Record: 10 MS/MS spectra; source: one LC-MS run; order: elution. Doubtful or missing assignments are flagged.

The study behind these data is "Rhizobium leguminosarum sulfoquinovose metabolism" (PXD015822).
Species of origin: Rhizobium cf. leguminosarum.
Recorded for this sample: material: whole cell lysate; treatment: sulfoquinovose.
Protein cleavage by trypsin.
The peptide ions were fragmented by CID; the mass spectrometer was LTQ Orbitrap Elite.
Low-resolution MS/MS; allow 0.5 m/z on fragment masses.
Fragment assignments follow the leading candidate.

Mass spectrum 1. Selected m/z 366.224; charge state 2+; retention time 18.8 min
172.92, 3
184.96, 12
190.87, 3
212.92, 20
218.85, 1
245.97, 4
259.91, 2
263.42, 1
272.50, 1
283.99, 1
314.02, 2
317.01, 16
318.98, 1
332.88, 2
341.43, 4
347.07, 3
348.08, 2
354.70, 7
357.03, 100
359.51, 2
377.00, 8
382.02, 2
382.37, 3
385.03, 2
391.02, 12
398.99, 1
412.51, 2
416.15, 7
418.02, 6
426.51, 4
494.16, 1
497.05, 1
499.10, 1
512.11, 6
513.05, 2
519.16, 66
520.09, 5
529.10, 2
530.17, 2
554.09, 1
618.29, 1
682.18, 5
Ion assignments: 184.96 [a2], 212.92 [b2], 347.07 [y3], 357.03 [p-H2O++], 418.02 [y4], 519.16 [y5], 520.09 [y5 iso1], 529.10 [a6]
Call: LVTAATR (0.35)
Observed mass: 730.433 Da

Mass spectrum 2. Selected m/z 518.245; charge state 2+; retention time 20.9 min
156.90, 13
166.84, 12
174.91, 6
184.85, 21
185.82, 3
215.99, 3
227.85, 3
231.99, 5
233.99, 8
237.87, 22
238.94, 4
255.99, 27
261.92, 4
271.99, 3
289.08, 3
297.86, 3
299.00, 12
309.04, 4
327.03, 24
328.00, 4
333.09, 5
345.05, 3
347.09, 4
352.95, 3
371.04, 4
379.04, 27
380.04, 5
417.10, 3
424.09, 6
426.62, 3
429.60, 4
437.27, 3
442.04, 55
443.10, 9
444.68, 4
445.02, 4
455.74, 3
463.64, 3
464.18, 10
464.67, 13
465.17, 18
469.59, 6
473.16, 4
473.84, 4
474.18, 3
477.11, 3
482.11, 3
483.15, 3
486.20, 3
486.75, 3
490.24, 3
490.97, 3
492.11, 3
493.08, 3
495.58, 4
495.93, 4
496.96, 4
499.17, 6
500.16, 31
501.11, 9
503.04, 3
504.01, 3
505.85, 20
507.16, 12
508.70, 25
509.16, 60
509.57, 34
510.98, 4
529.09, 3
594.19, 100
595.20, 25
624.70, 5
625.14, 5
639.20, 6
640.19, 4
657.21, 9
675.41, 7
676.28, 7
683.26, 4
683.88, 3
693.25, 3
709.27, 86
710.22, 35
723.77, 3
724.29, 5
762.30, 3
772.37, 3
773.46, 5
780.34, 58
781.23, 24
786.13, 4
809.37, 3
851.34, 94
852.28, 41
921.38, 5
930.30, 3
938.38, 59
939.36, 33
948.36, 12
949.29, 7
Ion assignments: -
Call: none found
Observed mass: 1034.475 Da

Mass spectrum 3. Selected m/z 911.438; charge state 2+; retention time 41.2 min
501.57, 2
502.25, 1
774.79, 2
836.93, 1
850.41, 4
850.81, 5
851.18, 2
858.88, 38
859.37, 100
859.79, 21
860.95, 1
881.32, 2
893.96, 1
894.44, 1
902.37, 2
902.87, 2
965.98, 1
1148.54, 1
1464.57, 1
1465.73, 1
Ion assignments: -
Call: unidentified
Observed mass: 1820.861 Da

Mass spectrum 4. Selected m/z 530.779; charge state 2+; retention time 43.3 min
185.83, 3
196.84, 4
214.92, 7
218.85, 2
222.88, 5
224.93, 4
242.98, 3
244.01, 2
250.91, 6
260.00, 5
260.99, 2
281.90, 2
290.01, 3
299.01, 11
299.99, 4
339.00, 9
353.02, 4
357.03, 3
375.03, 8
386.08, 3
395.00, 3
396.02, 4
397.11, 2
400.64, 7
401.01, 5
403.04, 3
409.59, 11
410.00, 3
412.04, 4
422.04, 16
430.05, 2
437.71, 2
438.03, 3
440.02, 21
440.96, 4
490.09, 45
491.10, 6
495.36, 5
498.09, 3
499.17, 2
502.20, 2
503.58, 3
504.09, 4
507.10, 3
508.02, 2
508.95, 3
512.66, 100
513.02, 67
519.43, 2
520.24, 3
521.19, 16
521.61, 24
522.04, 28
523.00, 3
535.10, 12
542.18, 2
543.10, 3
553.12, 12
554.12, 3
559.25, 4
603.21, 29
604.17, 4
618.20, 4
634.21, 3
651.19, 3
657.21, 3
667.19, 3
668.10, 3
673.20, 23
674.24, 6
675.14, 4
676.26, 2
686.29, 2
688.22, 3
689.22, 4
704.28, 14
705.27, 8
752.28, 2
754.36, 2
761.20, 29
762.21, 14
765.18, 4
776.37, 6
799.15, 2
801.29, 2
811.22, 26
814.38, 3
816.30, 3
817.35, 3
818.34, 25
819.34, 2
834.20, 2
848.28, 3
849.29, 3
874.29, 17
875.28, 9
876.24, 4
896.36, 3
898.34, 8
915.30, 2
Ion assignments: 242.98 [b2], 260.00 [y2], 339.00 [b3-H2O], 357.03 [b3], 375.03 [y3], 409.59 [y7++], 440.02 [b4-H2O], 440.96 [b4-H2O iso1], 490.09 [y4], 491.10 [y4 iso1], 521.61 [p-H2O++], 553.12 [b5-H2O], 603.21 [y5], 604.17 [y5 iso1], 704.28 [y6], 705.27 [y6 iso1], 818.34 [y7], 819.34 [y7 iso1], 896.36 [b8-H2O]
Call: EINTLDDLK (0.80)
Observed mass: 1059.543 Da

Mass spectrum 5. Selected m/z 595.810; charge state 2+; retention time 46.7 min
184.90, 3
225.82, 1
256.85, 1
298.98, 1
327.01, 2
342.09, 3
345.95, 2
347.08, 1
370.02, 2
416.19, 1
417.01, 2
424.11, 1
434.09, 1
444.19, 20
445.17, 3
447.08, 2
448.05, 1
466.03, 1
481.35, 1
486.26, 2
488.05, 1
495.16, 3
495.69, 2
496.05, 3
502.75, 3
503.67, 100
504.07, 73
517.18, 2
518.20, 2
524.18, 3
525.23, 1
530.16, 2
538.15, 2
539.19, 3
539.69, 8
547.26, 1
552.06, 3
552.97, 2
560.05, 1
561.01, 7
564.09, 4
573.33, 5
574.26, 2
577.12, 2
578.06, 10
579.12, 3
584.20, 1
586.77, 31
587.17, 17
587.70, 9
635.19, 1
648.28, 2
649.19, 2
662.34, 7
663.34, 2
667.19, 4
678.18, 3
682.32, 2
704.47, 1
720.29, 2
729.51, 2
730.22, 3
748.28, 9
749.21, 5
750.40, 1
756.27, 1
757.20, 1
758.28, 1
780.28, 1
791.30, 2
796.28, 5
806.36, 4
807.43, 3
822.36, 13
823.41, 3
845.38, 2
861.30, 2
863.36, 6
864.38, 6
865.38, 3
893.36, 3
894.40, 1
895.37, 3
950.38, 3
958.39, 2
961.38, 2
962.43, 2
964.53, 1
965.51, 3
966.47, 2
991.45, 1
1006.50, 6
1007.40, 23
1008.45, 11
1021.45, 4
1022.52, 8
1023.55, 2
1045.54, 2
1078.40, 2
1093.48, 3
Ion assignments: -
Call: no peptide assigned
Observed mass: 1189.605 Da

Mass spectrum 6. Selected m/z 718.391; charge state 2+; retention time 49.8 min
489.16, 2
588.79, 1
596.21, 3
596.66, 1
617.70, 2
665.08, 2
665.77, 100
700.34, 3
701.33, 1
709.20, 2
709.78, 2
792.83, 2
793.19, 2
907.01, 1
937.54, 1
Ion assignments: -
Call: no peptide assigned
Observed mass: 1434.767 Da

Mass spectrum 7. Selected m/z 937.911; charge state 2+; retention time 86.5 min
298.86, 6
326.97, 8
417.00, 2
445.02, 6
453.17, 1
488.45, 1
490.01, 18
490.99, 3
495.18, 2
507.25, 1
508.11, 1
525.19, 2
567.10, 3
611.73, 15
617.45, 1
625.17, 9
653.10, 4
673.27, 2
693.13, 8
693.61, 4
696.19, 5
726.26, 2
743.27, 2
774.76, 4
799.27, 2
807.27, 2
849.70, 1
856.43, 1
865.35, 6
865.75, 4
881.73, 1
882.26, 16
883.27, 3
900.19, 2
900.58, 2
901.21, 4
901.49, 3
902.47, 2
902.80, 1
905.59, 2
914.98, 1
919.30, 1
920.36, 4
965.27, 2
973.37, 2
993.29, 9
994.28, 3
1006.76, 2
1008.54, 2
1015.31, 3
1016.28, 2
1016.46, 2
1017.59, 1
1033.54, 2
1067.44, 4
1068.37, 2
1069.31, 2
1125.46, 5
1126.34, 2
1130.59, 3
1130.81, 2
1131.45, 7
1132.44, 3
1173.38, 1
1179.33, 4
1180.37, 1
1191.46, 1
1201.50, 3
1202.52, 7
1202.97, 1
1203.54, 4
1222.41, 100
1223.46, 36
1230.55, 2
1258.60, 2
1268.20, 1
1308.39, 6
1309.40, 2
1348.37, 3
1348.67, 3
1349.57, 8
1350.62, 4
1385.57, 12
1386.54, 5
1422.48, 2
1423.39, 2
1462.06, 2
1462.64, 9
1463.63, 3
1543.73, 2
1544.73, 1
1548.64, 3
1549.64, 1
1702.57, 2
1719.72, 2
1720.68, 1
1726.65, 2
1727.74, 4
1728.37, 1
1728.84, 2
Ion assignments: -
Call: not identified
Observed mass: 1873.807 Da

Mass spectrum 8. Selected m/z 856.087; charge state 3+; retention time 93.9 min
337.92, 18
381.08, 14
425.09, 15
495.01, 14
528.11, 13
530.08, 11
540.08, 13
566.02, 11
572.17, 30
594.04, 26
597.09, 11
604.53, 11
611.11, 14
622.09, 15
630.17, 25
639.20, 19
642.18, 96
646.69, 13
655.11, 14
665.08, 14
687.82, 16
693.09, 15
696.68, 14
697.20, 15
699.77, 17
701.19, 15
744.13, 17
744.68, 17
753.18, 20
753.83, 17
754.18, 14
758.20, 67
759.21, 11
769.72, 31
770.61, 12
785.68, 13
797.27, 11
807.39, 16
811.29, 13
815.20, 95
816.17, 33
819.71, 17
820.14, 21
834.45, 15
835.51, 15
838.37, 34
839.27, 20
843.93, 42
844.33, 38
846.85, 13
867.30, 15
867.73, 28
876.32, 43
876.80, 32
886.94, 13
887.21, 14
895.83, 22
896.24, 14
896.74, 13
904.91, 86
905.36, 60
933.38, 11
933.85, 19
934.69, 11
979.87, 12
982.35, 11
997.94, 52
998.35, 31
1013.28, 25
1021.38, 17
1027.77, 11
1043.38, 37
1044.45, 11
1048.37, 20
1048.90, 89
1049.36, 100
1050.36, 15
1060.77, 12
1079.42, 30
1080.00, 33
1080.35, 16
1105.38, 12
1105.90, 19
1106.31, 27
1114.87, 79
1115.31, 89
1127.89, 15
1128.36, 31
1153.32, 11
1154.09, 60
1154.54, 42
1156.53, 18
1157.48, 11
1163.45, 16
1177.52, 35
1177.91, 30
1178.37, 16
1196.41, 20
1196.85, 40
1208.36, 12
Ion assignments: 337.92 [y2], 572.17 [y4], 701.19 [y5], 758.20 [y6], 759.21 [y6 iso1], 797.27 [y7-H2O or b8-NH3], 815.20 [y7], 816.17 [y7 iso1], 876.32 [b17++], 904.91 [b18++], 933.38 [b19++], 997.94 [b20++], 1043.38 [y9], 1044.45 [y9 iso1], 1080.00 [b21++], 1115.31 [b22++], 1156.53 [y10], 1157.48 [y10 iso1], 1196.85 [b23++], 1208.36 [b12]
Call: HNAAFGTDPLLATTLDIGGEYAYR (0.98)
Backbone bonds with an ion: 10 of 23; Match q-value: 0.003; Observed mass: 2565.239 Da; Order not fixed by the main ion series: H1-A12, D16-I17

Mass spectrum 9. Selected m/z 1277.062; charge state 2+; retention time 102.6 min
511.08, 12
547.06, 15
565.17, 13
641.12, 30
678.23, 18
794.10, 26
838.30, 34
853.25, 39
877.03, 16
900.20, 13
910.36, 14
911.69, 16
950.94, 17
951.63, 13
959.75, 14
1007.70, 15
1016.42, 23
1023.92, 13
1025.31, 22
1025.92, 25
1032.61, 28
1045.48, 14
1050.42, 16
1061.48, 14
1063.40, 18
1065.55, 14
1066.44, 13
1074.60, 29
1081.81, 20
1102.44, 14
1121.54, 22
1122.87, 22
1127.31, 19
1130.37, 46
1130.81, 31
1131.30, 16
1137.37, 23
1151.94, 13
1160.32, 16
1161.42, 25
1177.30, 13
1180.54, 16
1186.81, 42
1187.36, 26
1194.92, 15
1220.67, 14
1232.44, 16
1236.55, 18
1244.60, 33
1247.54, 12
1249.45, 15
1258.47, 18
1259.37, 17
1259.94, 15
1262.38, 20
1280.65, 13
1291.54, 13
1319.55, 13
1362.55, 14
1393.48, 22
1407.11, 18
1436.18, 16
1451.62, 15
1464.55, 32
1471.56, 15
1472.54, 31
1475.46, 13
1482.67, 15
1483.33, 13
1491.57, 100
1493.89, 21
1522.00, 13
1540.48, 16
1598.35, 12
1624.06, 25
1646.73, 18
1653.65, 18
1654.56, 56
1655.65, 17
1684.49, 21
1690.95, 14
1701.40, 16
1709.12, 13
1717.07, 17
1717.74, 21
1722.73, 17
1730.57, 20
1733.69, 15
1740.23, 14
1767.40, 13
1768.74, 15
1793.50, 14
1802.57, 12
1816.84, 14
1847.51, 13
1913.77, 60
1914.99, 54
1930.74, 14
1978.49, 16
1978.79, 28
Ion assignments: -
Call: unknown
Observed mass: 2552.109 Da

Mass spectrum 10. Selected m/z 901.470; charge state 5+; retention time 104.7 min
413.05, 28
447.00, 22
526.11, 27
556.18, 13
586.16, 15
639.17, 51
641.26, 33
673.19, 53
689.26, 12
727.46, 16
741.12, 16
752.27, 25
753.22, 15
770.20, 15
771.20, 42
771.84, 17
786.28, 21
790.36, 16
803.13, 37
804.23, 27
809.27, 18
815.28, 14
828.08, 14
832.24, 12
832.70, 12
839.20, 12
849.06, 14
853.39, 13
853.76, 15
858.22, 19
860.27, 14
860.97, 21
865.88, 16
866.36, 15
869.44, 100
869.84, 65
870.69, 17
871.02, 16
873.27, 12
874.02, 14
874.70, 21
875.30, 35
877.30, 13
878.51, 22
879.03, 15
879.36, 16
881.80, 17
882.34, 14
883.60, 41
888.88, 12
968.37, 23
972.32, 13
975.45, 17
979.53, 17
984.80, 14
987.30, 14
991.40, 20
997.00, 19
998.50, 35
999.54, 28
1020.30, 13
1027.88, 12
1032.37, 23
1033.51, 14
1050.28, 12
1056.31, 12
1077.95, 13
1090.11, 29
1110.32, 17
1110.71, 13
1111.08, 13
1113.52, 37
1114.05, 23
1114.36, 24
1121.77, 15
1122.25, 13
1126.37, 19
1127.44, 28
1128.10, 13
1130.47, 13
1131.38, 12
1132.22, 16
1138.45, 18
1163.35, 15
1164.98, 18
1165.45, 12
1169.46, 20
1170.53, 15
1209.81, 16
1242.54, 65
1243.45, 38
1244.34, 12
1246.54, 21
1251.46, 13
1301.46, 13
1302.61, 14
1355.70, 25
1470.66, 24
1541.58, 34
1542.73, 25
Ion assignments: -
Call: unassigned
Observed mass: 4502.314 Da